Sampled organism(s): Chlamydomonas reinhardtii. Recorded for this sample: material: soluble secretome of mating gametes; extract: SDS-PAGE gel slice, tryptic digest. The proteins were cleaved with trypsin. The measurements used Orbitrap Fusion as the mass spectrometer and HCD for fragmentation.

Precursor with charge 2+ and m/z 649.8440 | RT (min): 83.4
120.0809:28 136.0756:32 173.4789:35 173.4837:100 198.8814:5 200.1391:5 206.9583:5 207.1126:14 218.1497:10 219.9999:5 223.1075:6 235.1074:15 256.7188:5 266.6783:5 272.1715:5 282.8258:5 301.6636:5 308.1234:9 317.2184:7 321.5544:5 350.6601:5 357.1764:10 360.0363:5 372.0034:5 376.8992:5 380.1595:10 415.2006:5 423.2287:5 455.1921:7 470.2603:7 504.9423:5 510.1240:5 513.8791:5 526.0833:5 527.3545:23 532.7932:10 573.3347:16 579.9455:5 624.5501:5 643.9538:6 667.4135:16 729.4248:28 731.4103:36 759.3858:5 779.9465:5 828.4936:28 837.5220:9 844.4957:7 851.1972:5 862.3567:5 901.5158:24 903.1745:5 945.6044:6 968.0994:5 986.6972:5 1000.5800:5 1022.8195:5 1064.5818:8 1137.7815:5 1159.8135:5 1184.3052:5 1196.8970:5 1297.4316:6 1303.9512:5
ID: FSYGLGM(ox)PLVAK - almost certain
PTMs: oxidation on M7
Molecular formula: C61H95N13O16S
Backbone bonds with an ion: 7 of 11
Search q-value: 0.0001
Fragment annotation: 731.4103 is y7 | 136.0756 is imm. Y | 120.0809 is imm. F | 901.5158 is y9 | 527.3545 is y5 | 667.4135 is y7-CH4SO | 235.1074 is b2 | 207.1126 is a2 | 218.1497 is y2 | 532.7932 is y10^2 | 380.1595 is b3-H2O | 308.1234 is internal SYG | 837.5220 is y9-CH4SO | 1064.5818 is y10 | 317.2184 is y3 | 455.1921 is b4 | 844.4957 is y8 | 200.1391 is y2-H2O | 1000.5800 is y10-CH4SO | 415.2006 is internal LGM(ox)P